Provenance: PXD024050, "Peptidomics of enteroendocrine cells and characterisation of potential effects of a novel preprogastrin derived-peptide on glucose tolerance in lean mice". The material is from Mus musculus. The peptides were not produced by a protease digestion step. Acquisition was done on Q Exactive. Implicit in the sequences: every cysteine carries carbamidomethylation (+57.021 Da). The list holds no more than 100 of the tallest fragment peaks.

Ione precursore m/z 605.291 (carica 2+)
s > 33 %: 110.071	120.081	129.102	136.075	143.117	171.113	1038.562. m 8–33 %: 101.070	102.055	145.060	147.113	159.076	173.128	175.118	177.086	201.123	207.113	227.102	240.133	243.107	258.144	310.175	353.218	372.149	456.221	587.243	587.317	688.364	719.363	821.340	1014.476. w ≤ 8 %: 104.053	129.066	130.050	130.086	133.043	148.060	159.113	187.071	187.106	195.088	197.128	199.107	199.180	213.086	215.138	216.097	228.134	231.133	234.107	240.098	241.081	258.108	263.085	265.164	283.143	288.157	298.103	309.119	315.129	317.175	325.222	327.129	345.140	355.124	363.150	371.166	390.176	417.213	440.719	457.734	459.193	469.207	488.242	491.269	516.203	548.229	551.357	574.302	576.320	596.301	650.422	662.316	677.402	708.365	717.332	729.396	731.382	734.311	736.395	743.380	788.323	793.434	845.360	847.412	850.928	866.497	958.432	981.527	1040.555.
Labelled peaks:
177.086: y2+
234.107: y3+
363.150: y4+
548.229: y6+
171.113: b2+
258.144: b3+
719.363: b8+
159.076: y2-H2O+
216.097: y3-H2O+
345.140: y4-H2O+
587.243: y7-H2O+
734.311: y8-H2O+
821.340: y9-H2O+
240.133: b3-H2O+
353.218: b4-H2O+
587.317: b6-H2O+
143.117: a2+
243.107: int GGQ
288.157: int SIS
315.129: int GQE
372.149: int GGQE
390.176: int FGGQ
101.070: immonium Q
102.055: immonium E
120.081: immonium F
Top candidate: AVSISFGGQEGSA [almost certain]
Modifications: none; Molecular formula: C51H80N14O20; Bond coverage: 7 of 12; Neutral mass: 1208.567 Da; Stretches of unproven order: A1-V2, I4-G7, S12-A13